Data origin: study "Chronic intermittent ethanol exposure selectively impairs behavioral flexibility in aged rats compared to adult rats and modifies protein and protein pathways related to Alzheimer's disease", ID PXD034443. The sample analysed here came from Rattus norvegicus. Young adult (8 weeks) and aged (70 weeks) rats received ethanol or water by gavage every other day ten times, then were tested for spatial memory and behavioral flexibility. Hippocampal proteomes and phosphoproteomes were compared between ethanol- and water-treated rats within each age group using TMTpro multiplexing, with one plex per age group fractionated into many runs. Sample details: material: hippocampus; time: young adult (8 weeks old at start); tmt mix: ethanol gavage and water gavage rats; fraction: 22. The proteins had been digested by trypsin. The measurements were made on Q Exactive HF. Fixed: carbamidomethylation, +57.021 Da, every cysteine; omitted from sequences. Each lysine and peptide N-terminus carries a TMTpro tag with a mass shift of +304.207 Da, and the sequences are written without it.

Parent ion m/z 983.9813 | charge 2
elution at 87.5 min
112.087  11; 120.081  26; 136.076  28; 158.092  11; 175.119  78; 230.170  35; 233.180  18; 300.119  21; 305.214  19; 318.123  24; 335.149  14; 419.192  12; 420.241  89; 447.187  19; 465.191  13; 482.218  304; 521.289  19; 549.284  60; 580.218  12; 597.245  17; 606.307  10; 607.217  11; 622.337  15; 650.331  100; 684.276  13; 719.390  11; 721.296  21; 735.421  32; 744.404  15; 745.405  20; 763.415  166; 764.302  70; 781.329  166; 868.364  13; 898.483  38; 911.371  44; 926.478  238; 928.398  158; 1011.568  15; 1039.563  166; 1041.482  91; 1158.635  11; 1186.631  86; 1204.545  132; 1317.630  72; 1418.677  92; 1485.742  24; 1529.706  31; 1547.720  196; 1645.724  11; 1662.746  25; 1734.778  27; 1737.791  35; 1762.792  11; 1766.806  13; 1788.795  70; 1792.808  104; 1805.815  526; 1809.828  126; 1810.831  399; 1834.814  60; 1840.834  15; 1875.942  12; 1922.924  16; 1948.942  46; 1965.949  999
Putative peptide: DETLYIFPSDFCR (secure, 99%)
PTMs: only the fixed ones
Share of listed intensity explained: 51%
Bond coverage: 12 of 12
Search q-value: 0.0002
Source protein: Lysosome membrane protein 2 (Scarb2, P27615)
Position in protein: 263-275
Stretches of unproven order: none
Ion assignments: y3 482.218, b5 926.478, y12 1547.720, b4 763.415, y6 781.329, b6 1039.563, y7 928.398, y9 1204.545, b3 650.331, y11 1418.677, y8 1041.482, b1 420.241, b7 1186.631, y1 175.119, y10 1317.630, y6-NH3 764.302, b2 549.284, y7-NH3 911.371, a5 898.483, a4 735.421, y12-H2O 1529.706, imm Y 136.076, imm F 120.081, y2-NH3 318.123, b10 1485.742, internal PSD 300.119, b4-H2O 745.405, cleaved tag 305.214, internal FPSD 447.187, a2 521.289, y4 597.245, a6 1011.568, a3 622.337, y2 335.149, y3-NH3 465.191, y5 684.276, y4-NH3 580.218, imm R-NH3 112.087, internal PSDFC 607.217, a7 1158.635, y1-NH3 158.092